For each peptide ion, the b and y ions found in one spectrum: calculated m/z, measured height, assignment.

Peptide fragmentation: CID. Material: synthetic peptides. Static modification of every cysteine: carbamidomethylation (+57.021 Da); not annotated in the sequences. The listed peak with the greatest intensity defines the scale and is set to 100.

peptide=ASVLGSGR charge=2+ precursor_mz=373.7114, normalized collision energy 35
159.076 11 b2
175.119 15 y1
232.140 9 y2
245.143 9 y5^2+
258.145 74 b3
294.677 84 y6^2+
319.172 17 y3
338.193 9 y7^2+
376.194 1 y4
428.250 11 b5
489.278 100 y5
515.282 5 b6
572.304 1 b7
588.346 31 y6
675.378 1 y7

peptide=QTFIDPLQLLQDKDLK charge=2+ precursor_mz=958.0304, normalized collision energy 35
260.197 1 y2
375.224 2 y3
377.182 1 b3
490.266 1 b4
503.319 7 y4
550.819 1 y9^2+
605.293 7 b5
607.361 1 y10^2+
618.346 3 y5
655.888 100 y11^2+
702.346 1 b6
713.401 7 y12^2+
746.404 4 y6
770.922 1 b13^2+
815.430 1 b7
828.436 2 b14^2+
843.477 9 y14^2+
859.488 6 y7
884.978 3 b15^2+
894.001 2 y15^2+
943.488 2 b8
972.572 6 y8
1056.572 2 b9
1100.631 3 y9
1169.656 1 b10
1213.715 1 y10
1297.715 1 b11
1310.768 46 y11
1412.742 2 b12
1425.795 10 y12
1538.879 2 y13
1540.837 1 b13
1655.864 4 b14
1685.947 1 y14
1768.948 1 b15

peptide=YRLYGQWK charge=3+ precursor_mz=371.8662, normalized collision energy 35
147.113 2 y1
160.589 1 b2^2+
167.100 1 y2^2+
217.132 1 b3^2+
231.129 3 y3^2+
259.640 15 y4^2+
298.663 16 b4^2+
320.172 12 b2
327.174 6 b5^2+
333.192 16 y2
341.171 16 y5^2+
391.203 6 b6^2+
397.713 9 y6^2+
433.256 42 b3
461.251 12 y3
475.764 15 y7^2+
484.243 4 b7^2+
518.272 100 y4
596.319 35 b4
653.341 2 b5
681.336 7 y5
781.399 1 b6
794.420 1 y6

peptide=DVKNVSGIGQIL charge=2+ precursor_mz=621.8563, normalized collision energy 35
215.103 1 b2
245.186 12 y2
322.174 1 b6^2+
343.198 2 b3
373.245 1 y3
407.227 1 b8^2+
430.266 33 y4
435.738 1 b9^2+
457.241 2 b4
499.767 15 b10^2+
514.809 10 y10^2+
556.309 100 b5
564.343 3 y11^2+
600.372 16 y6
643.341 11 b6
687.404 22 y7
700.362 3 b7
786.472 3 y8
813.446 94 b8
870.468 4 b9
900.515 10 y9
998.527 20 b10
1028.610 5 y10
1111.611 2 b11
1127.678 1 y11

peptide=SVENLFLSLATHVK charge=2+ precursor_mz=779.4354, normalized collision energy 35
246.181 2 y2
316.150 1 b3
378.224 1 y7^2+
383.240 6 y3
430.193 4 b4
434.766 1 y8^2+
484.288 24 y4
508.300 6 y9^2+
543.277 17 b5
555.325 23 y5
564.842 1 y10^2+
621.864 12 y11^2+
668.409 23 y6
686.385 27 y12^2+
690.346 8 b6
735.919 2 y13^2+
755.441 73 y7
803.430 5 b7
868.525 63 y8
890.462 4 b8
1003.546 2 b9
1015.594 100 y9
1074.583 6 b10
1128.678 14 y10
1175.631 2 b11
1242.720 10 y11
1312.690 5 b12
1371.763 6 y12
1411.758 11 b13

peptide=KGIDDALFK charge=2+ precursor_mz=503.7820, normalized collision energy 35
147.113 8 y1
186.124 5 b2
265.134 2 b5^2+
294.181 22 y2
297.168 1 y5^2+
299.208 13 b3
354.682 4 y6^2+
357.195 8 b7^2+
407.265 7 y3
411.224 8 y7^2+
414.235 55 b4
430.729 8 b8^2+
439.735 13 y8^2+
478.302 44 y4
529.262 22 b5
593.329 70 y5
600.299 6 b6
708.356 48 y6
713.383 35 b7
821.440 16 y7
860.451 43 b8
878.462 100 y8

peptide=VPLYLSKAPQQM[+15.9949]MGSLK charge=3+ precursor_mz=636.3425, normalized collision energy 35
197.128 3 b2
260.197 1 y2
268.149 1 y5^2+
310.213 5 b3
347.229 2 y3
401.247 4 b7^2+
404.250 3 y4
405.696 1 y7^2+
436.766 3 b8^2+
469.725 2 y8^2+
473.276 10 b4
485.292 3 b9^2+
518.252 20 y9^2+
535.291 3 y5
549.321 6 b10^2+
553.770 12 y10^2+
586.360 14 b5
613.351 6 b11^2+
661.334 51 y12^2+
673.392 6 b6
682.326 7 y6
686.868 3 b12^2+
717.876 89 y13^2+
752.389 5 b13^2+
780.899 2 b14^2+
799.407 100 y14^2+
801.487 7 b7
810.385 8 y7
824.415 15 b15^2+
855.950 79 y15^2+
872.524 13 b8
880.957 5 b16^2+
904.476 39 y16^2+
938.443 1 y8
969.577 1 b9
1035.496 6 y9
1097.635 2 b10
1106.533 5 y10
1503.770 1 b13